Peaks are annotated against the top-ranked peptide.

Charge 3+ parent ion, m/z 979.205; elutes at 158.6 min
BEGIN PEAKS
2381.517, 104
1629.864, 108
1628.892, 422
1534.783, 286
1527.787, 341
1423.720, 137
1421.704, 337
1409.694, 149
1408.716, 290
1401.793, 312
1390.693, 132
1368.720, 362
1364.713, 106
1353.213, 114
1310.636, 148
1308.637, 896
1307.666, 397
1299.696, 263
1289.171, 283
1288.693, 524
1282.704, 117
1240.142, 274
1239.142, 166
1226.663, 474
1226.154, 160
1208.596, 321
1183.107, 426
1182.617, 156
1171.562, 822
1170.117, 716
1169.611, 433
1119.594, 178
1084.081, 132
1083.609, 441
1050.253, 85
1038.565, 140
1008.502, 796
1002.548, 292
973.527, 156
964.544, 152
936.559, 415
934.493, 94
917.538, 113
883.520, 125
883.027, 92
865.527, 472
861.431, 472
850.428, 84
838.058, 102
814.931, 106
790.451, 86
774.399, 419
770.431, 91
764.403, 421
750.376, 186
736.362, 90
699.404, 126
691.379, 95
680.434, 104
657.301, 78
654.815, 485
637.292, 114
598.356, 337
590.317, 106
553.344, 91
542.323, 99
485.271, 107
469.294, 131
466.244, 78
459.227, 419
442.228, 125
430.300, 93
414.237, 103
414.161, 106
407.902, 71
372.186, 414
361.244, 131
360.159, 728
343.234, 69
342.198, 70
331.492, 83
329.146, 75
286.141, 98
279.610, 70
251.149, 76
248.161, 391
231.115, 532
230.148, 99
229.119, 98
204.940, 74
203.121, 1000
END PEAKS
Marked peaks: y2 = 248.16, y3 = 361.24, y5 = 590.32, y7 = 774.40, y8 = 861.43, y9 = 1008.50, y10 = 1171.56, y11 = 1308.64, y11^2 = 654.82, y12 = 1421.70, y13 = 1534.78, y20^2 = 1169.61, y21^2 = 1226.15, y22^2 = 1282.70, y24^2 = 1368.72, b4 = 372.19, b5 = 485.27, b6 = 598.36, b7 = 699.40, b8 = 770.43, b12 = 1288.69, b13 = 1401.79, b16^2 = 883.03, b17^2 = 964.54, y2-H2O = 230.15, y3-H2O = 343.23, y14-H2O = 1629.86, prec-NH3^3 = 973.53, int. GDL = 286.14, int. PSND = 414.16, int. KGDL = 414.24, y20^2 iso1 = 1170.12
What it could be: {"AKGDLLTAYLELLLLHYFSPSNDITK": "probable, 90%"}
Mods: none
Calculated monoisotopic mass: 2934.5743 Da
Bonds covered: 17 of 25
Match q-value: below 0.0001
From protein: Kynureninase (kynu, A7SCH8)
Protein's organism: Nematostella vectensis
Neutral mass: 2934.593 Da
Stretches of unproven order: A1-K2, G3-D4, Y9-L12, P20-S21, N22-D23, T25-K26

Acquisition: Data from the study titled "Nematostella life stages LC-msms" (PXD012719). Species sampled: Nematostella vectensis. Enzyme used for proteolysis: trypsin. Data were collected with HCD fragmentation on Q Exactive.